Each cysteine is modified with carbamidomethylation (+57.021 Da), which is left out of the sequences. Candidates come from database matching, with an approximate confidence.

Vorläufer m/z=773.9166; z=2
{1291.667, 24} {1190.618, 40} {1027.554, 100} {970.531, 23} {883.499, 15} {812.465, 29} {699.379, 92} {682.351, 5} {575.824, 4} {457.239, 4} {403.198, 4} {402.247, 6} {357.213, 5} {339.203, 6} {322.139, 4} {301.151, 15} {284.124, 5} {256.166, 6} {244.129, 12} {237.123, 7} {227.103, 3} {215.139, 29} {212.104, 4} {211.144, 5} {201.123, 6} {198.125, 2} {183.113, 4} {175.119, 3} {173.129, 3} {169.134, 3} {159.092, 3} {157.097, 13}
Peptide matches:
  GVVTYGSALPAEINR - confident, 99%
Elemental formula: C68H111N19O22; Mass error: +2.3 ppm; Matched intensity: 81%; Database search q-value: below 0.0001; Neutral mass: 1545.819 Da; Order not shown by the fragments: G1-V2, P10-E12, I13-N14
Fragment assignments:
  175.119 y1
  402.247 y3
  699.379 y6
  812.465 y7
  883.499 y8
  970.531 y9
  1027.554 y10
  1190.618 y11
  1291.667 y12
  157.097 b2
  256.166 b3
  357.213 b4
  682.351 y6-NH3
  339.203 b4-H2O
  173.129 int(VT-CO)
  183.113 int(VT-H2O)
  201.123 int(VT)
  211.144 int(LP)
  322.139 int(TYG)

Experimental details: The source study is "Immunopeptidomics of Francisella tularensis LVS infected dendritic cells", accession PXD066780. Was there a digestion step? No, the peptides were measured without protease treatment. Which instrument? Q Exactive.